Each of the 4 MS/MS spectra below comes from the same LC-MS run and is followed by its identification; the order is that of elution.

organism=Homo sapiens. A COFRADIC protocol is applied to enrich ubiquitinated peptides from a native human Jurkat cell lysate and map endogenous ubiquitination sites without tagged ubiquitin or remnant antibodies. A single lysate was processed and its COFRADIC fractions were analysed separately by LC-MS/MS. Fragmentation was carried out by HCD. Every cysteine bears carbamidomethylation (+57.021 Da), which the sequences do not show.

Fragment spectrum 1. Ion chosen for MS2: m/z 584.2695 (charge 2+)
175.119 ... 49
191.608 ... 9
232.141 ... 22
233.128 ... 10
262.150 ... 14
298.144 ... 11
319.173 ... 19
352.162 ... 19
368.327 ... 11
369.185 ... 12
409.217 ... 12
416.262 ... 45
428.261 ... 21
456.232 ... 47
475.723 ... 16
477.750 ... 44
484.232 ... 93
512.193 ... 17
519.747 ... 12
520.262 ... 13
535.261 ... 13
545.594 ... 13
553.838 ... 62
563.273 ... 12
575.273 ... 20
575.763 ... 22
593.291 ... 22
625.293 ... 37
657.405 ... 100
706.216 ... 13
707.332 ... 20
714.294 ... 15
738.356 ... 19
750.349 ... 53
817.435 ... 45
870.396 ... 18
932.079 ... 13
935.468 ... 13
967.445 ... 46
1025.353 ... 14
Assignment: [+42.0106]-SAPYNHHGSR, 0.99
Fragment annotation:
| m/z | ion |
|---|---|
| 175.119 | y1 |
| 262.150 | y2 |
| 298.144 | b3 |
| 319.173 | y3 |
| 456.232 | y4 |
| 475.723 | y8-NH3++ |
| 484.232 | y8++ |
| 519.747 | y9++ |
| 575.763 | p-NH3++ |
| 593.291 | y5 |
| 707.332 | y6 |
| 870.396 | y7 |
| 967.445 | y8 |

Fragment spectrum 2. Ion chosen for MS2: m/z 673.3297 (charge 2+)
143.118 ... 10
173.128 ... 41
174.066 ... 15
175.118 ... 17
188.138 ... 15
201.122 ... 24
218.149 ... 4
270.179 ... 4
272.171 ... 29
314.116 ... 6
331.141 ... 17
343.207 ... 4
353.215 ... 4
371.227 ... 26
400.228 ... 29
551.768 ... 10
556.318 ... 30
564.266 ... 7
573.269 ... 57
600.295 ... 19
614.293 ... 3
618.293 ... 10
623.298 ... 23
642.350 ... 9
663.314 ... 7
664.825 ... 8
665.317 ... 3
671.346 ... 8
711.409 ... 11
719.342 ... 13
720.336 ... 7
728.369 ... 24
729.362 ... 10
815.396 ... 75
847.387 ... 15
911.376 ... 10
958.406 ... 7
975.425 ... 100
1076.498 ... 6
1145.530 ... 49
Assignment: TVK[+42.0106]CSGDGVGAPR, 0.98
Fragment annotation:
| m/z | ion |
|---|---|
| 143.118 | Imm-K(ac) |
| 173.128 | a2 |
| 175.118 | y1 |
| 201.122 | b2 |
| 270.179 | internal VK[+42.0106] |
| 272.171 | y2 |
| 331.141 | internal K[+42.0106]C |
| 343.207 | y3 |
| 353.215 | b3-H2O |
| 371.227 | b3 |
| 400.228 | y4 |
| 556.318 | y6 |
| 564.266 | y11-H2O++ |
| 573.269 | y11++ |
| 614.293 | y12-NH3++ |
| 618.293 | b5 |
| 671.346 | y7 |
| 728.369 | y8 |
| 815.396 | y9 |
| 958.406 | y10-NH3 |
| 975.425 | y10 |
| 1145.530 | y11 |

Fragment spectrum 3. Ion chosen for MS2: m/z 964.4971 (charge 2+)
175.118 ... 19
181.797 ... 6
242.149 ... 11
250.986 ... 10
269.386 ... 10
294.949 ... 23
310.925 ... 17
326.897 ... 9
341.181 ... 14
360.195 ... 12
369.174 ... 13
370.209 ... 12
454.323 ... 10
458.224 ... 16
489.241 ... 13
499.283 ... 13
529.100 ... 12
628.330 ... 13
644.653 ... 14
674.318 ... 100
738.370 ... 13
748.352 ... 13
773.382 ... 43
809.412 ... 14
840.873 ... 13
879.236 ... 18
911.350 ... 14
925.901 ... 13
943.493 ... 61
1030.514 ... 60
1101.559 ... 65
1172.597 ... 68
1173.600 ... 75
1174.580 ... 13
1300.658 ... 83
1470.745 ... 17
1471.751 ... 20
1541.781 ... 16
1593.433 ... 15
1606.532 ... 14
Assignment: ESGLAK[+42.0106]QAASGLVGQENAR, 0.98
Fragment annotation:
| m/z | ion |
|---|---|
| 175.118 | y1 |
| 242.149 | internal AK[+42.0106] |
| 360.195 | y3 |
| 369.174 | b4-H2O |
| 370.209 | internal AK[+42.0106]Q |
| 458.224 | b5 |
| 489.241 | y4 |
| 628.330 | b6 |
| 674.318 | y6 |
| 738.370 | b7-H2O |
| 773.382 | y7 |
| 809.412 | b8-H2O |
| 943.493 | y9 |
| 1030.514 | y10 |
| 1101.559 | y11 |
| 1172.597 | y12 |
| 1173.600 | y12 isotope |
| 1300.658 | y13 |
| 1470.745 | y14 |
| 1471.751 | y14 isotope |
| 1541.781 | y15 |

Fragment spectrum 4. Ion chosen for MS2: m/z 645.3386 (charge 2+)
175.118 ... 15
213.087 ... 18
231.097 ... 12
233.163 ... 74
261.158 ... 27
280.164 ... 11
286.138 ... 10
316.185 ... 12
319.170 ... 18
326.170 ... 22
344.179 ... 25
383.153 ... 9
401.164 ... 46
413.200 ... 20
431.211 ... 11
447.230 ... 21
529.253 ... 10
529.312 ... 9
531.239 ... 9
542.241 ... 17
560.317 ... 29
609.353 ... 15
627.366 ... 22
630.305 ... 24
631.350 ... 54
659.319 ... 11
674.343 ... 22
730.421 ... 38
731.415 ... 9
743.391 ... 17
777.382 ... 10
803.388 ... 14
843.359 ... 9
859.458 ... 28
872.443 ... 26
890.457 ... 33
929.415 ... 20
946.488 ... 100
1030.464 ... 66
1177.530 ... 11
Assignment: [+42.0106]-STISEVALQSGR, 0.99
Fragment annotation:
| m/z | ion |
|---|---|
| 175.118 | y1 |
| 213.087 | b2-H2O |
| 231.097 | b2 |
| 316.185 | a3 |
| 319.170 | y3 |
| 326.170 | b3-H2O |
| 344.179 | b3 |
| 413.200 | b4-H2O |
| 431.211 | b4 |
| 447.230 | y4 |
| 542.241 | b5-H2O |
| 560.317 | y5 |
| 631.350 | y6 |
| 659.319 | b6 |
| 730.421 | y7 |
| 859.458 | y8 |
| 946.488 | y9 |